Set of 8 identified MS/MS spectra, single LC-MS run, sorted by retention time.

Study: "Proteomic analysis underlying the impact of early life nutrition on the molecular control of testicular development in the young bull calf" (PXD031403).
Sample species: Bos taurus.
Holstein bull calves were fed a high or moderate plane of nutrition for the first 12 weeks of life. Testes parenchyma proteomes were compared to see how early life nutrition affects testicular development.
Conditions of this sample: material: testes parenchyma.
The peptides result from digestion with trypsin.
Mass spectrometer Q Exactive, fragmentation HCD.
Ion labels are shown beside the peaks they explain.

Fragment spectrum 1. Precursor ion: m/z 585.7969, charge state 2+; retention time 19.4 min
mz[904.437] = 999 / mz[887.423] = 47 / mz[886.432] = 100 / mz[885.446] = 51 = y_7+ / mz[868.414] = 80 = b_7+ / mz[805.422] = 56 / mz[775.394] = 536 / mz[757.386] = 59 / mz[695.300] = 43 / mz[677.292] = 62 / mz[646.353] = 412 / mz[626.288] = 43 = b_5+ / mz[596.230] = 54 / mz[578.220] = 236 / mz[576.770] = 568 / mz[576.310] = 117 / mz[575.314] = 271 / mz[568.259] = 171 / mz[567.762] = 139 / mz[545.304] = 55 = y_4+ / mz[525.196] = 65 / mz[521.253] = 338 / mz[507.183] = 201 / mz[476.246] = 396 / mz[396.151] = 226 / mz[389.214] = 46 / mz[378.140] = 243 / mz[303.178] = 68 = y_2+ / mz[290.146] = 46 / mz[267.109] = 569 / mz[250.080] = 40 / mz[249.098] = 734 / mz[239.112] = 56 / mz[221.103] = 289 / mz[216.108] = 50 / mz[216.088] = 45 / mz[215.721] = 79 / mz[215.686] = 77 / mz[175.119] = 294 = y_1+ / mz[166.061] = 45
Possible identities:
  ERPQDLEQR 90%
Formula: C47H79N17O18; Calculated monoisotopic mass: 1169.5789 Da; Error: +0.3 ppm; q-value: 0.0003
Probably co-isolated: EHEEAVSVDR (2+), giving 267.109 [b_2+], 290.146 [y_2+], 389.214 [y_3+], 396.151 [b_3+], 476.246 [y_4+], 525.196 [b_4+], 575.314 [y_5+], 596.230 [b_5+], 646.353 [y_6+], 695.300 [b_6+], 775.394 [y_7+], 904.437 [y_8+]

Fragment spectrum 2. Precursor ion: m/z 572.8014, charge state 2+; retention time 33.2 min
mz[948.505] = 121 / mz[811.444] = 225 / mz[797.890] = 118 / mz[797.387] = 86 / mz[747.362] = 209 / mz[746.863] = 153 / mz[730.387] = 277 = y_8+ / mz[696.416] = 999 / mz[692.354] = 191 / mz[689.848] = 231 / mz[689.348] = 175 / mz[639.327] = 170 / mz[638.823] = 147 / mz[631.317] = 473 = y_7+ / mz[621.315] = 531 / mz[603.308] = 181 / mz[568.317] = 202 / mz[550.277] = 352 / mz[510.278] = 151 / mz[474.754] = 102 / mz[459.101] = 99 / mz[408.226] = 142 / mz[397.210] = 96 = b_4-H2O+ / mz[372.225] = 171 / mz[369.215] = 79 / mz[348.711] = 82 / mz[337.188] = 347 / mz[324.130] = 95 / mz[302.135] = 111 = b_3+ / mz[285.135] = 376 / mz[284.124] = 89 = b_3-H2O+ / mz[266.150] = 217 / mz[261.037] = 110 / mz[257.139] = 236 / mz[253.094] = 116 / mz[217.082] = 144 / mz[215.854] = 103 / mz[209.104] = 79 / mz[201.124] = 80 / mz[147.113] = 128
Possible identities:
  VDSLVGSGPASR 90%
Formula: C47H81N15O18; Calculated monoisotopic mass: 1143.5884 Da; Error: -0.1 ppm; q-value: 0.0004
Probably co-isolated: HFPPAAATDTAADAHDPARPGAK (4+), giving 147.113 [y_1+], 285.135 [b_2+], 372.225 [y_4+], 550.277 [b_5+], 621.315 [b_6+], 692.354 [b_7+], 696.416 [y_7+], 811.444 [y_8+], 948.505 [y_9+]

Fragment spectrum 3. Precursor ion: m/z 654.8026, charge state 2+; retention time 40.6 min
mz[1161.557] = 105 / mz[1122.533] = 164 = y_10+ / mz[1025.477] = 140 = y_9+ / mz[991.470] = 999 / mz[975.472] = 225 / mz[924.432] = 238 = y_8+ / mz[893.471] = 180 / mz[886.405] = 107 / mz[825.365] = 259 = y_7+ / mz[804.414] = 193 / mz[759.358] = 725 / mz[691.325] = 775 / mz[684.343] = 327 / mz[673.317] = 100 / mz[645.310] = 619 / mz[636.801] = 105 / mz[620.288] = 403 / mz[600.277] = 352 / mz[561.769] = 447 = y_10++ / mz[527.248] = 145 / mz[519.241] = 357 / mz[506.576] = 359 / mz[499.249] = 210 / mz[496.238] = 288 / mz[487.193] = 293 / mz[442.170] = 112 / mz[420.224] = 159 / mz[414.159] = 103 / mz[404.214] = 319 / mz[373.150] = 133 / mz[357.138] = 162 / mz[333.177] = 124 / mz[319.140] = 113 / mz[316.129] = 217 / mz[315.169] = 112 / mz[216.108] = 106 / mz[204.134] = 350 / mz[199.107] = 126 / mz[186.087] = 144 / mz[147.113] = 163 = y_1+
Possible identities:
  ADPTVESEDAFK 90%
Formula: C56H85N13O23; Calculated monoisotopic mass: 1307.5881 Da; Error: +1.9 ppm; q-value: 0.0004

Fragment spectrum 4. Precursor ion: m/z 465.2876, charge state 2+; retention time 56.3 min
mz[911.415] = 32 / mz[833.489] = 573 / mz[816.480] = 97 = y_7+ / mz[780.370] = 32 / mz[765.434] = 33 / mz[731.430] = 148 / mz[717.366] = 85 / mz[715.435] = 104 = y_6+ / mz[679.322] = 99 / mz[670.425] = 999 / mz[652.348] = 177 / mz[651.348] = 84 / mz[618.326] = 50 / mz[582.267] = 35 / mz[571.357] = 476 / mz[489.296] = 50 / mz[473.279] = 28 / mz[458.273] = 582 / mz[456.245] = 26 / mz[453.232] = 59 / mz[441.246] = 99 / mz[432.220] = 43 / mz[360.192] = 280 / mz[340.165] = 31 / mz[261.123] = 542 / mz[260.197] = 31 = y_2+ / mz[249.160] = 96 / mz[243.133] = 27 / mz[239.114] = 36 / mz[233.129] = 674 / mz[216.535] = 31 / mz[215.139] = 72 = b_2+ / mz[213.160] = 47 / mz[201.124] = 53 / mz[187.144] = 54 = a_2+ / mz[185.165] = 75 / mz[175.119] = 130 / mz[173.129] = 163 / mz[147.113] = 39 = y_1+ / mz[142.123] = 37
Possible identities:
  LTDLQVLK 90%
Formula: C42H76N10O13; Calculated monoisotopic mass: 928.5593 Da; Error: +1.4 ppm; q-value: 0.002
Probably co-isolated: LETHMTPEMFR (3+), giving 175.119 [y_1+], 243.133 [b_2+], 582.267 [y_4+], 679.322 [y_5+], 780.370 [y_6+], 911.415 [y_7+]

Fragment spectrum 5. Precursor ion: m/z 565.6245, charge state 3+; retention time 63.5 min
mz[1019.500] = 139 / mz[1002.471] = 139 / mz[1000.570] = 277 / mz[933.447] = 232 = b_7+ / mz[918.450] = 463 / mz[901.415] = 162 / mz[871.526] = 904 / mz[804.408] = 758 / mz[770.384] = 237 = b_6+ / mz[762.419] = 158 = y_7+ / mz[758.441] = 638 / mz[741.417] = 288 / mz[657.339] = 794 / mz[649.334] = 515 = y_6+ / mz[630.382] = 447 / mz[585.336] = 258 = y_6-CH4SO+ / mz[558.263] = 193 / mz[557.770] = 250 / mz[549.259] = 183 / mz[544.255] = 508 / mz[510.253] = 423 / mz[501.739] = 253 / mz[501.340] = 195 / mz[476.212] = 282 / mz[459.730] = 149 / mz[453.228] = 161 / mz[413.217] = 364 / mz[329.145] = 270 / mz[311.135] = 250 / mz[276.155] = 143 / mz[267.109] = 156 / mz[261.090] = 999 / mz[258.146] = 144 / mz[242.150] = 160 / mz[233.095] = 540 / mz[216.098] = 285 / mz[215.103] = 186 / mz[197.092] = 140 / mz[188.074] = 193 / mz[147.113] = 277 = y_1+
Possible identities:
  INIHEYYLGNM(+15.99)LAK 90%
Formula: C77H119N19O22S; Calculated monoisotopic mass: 1693.8498 Da; Error: +1.1 ppm; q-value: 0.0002
Probably co-isolated: MELQEIQLK (2+), giving 261.090 [b_2+], 501.340 [y_4+], 630.382 [y_5+], 758.441 [y_6+], 871.526 [y_7+], 1000.570 [y_8+]

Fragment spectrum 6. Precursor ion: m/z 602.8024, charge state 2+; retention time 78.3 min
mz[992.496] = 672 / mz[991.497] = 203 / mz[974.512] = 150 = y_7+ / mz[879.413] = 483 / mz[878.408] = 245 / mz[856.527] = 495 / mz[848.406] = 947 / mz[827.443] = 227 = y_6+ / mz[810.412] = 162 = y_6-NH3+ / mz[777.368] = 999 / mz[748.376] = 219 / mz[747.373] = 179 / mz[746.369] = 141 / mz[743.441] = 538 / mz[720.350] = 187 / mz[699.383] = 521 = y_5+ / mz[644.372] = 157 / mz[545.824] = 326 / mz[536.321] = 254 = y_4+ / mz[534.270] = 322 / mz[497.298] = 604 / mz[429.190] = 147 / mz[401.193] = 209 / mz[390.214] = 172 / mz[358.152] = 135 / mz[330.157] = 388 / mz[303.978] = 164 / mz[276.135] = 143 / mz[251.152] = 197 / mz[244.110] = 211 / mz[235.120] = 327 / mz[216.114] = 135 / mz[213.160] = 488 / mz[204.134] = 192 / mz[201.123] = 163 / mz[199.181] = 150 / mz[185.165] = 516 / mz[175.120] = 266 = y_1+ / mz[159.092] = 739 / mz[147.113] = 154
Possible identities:
  ETFQYTLFR 90%
Formula: C57H81N13O16; Calculated monoisotopic mass: 1203.5924 Da; Error: -1.8 ppm; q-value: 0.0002
Probably co-isolated: GGGWAGWGSWGK (2+), giving 147.113 [y_1+], 204.134 [y_2+], 358.152 [b_4+], 390.214 [y_3+], 429.190 [b_5+], 534.270 [y_5+], 720.350 [y_6+], 777.368 [y_7+], 848.406 [y_8+]

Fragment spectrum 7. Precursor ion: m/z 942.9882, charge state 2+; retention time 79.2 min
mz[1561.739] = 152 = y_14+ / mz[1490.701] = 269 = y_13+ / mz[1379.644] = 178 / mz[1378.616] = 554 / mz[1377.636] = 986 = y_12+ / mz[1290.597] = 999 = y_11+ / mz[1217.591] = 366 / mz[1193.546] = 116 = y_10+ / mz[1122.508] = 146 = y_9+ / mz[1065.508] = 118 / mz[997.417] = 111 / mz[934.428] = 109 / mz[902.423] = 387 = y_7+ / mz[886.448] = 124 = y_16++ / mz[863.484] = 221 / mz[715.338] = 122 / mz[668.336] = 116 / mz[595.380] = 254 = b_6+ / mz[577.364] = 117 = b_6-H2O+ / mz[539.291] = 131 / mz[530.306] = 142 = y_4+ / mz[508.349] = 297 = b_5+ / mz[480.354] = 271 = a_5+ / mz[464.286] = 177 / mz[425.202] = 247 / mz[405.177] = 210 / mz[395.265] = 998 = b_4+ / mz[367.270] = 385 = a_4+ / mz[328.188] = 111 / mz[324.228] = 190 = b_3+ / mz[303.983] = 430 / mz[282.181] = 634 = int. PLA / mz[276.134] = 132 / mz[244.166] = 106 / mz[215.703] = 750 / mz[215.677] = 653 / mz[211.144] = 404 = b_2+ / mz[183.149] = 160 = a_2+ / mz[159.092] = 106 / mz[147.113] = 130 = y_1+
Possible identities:
  LPLAISPAGYPC(+57.02)DHVFK 99%
Formula: C88H133N21O23S; Calculated monoisotopic mass: 1883.9604 Da; Error: +0.8 ppm; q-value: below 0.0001

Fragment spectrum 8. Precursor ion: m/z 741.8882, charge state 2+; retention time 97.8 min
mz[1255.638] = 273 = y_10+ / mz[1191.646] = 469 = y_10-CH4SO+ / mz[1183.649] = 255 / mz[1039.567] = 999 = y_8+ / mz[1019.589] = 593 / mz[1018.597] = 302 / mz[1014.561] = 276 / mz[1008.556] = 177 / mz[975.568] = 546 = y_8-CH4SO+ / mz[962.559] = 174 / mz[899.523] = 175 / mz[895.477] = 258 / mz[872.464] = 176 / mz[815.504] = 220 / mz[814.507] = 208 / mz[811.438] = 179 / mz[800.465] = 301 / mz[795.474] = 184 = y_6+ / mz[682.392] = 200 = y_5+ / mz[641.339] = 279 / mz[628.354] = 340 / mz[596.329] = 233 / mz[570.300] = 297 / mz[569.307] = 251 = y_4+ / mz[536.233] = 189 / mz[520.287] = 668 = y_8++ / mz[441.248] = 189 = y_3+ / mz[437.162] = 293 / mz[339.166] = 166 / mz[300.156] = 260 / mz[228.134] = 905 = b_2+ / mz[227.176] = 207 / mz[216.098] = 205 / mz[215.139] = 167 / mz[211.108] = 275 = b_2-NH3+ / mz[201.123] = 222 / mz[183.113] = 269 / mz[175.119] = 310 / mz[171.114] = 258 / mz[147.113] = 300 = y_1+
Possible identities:
  LNTDPM(+15.99)LLQFFK 99%
Formula: C69H107N15O19S; Calculated monoisotopic mass: 1481.7588 Da; Error: +2.0 ppm; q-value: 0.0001